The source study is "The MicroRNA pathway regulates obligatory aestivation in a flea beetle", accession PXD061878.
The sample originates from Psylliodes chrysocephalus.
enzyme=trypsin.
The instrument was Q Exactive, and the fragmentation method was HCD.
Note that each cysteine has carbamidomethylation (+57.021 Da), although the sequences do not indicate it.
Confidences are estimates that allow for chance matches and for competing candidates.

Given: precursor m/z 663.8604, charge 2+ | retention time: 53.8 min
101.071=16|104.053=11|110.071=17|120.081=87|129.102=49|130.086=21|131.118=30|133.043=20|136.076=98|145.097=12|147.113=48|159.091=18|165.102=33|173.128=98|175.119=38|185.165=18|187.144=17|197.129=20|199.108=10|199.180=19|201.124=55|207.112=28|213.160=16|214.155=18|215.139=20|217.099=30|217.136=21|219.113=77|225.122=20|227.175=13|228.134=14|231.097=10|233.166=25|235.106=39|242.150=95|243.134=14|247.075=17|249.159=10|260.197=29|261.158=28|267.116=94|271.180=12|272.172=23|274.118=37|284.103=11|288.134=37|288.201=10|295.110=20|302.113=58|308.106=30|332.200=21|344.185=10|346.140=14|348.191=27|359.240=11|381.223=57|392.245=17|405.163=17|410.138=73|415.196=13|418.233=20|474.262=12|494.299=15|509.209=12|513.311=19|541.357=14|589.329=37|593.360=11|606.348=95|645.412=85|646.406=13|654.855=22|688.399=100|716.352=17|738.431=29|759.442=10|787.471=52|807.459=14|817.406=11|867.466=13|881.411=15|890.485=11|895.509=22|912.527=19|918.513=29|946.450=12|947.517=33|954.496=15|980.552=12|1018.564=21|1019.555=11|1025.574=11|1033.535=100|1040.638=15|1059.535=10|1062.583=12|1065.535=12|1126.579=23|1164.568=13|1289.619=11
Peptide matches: {"DWIELELRPR": 0.90}
Mods: none
Chemical formula: C60H95N17O17
Mass error: -2.2 ppm
Bond coverage: 7 of 9
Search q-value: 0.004
Source protein: Dolichyl-diphosphooligosaccharide--protein glycosyltransferase subunit 1 (PSYICH_LOCUS916, A0A9P0G5B7)
Organism: Psylliodes chrysocephalus
Observed mass: 1325.706 Da
Residues whose order the peaks leave open: L5-E6, L7-R8
Ions assigned: 159.091: imm(W) | 175.119: y_1 | 272.172: y_2 | 274.118: a_2 | 284.103: b_2-H2O | 302.113: b_2 | 392.245: y_6++ | 415.196: b_3 | 513.311: y_8++ | 541.357: y_4 | 606.348: y_9++ | 654.855: precursor-H2O++ | 912.527: y_7
Another precursor seems to contribute: YMDMVVTEALR/2 at m/z 664.32, with 288.201: y_2 | 295.110: b_2 | 359.240: y_3 | 410.138: b_3 | 589.329: y_5 | 688.399: y_6 | 787.471: y_7 | 918.513: y_8 | 1033.535: y_9 | 1164.568: y_10